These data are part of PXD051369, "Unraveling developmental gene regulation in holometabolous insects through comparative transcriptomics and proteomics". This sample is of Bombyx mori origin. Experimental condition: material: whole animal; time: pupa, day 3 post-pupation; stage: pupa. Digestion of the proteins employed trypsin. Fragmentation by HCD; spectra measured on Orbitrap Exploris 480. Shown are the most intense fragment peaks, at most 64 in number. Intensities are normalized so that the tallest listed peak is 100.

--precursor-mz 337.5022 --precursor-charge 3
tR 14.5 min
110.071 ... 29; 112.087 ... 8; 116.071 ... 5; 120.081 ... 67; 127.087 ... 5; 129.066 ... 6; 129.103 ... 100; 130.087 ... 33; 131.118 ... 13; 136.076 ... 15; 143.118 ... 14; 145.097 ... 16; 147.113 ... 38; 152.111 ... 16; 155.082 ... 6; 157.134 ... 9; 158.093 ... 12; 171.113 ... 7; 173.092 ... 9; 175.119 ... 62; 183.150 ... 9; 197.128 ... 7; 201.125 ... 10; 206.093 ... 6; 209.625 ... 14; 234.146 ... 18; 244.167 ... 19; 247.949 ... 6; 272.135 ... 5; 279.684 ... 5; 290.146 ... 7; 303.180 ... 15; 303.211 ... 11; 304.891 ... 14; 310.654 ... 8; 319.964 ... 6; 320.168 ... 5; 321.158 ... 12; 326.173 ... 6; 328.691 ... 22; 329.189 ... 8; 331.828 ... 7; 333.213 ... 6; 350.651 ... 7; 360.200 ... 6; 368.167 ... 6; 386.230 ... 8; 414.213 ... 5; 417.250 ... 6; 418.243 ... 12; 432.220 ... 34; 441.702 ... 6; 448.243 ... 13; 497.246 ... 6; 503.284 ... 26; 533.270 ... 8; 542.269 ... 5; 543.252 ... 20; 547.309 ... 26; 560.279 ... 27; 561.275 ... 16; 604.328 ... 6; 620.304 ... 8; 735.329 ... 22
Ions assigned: y1 (147.11), y2 (303.21), y2++ (152.11), y3 (418.24), y3++ (209.63), y4 (533.27), y5 (620.30), y5++ (310.65), y6 (735.33), y6++ (368.17), y7++ (441.70), y1-H2O (129.10), y1-NH3 (130.09), p-NH3+++ (331.83), imm(R-NH3) (112.09), imm(F) (120.08)
Best match: KFN(deam)SDDRK - 0.99
Formula: C42H67N13O16
Calculated mass: 1009.4829 Da
Precursor error: +1.9 ppm
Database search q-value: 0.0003
Order not shown by the fragments: none